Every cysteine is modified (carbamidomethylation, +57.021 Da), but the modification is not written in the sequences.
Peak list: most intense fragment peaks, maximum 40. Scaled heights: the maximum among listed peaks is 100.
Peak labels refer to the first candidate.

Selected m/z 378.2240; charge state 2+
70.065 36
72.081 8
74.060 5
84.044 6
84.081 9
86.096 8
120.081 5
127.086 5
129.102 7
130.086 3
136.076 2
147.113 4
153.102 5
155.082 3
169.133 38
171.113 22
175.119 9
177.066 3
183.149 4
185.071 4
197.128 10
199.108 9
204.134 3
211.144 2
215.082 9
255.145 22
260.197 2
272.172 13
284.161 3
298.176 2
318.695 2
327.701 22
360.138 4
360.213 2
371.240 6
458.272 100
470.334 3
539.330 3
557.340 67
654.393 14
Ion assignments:
70.07: P immonium
72.08: V immonium
74.06: a1
169.13: int. PV-28
171.11: a2
175.12: y1
197.13: int. PV
199.11: b2
255.15: y2-17
272.17: y2
284.16: int. PVS
298.18: b3
318.70: y6-18^2
327.70: y6^2
371.24: y3
458.27: y4
539.33: y5-18
557.34: y5
654.39: y6
Interpretation: TPVSVPR
Certainty: 0.99
Runners-up: n/a
Modified residues: none | Monoisotopic mass: 754.4337 Da | Precursor error: -0.4 ppm | Intensity explained: 81% | Backbone bonds with an ion: 6 of 6 | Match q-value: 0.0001 | Protein: Protein kinase domain-containing protein (KIW84_041996, A0A9D4XA35) | Location: 237-243 | Protein's organism: Pisum sativum | Order taken from the database: none

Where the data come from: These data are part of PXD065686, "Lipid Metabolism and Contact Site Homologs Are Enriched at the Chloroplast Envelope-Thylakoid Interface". Organism: Lathyrus oleraceus. Conditions of this sample: material: chloroplast membrane fraction; extract: sucrose gradient membrane fraction, in-gel tryptic digest. The protease here was trypsin. The data come from Orbitrap Eclipse.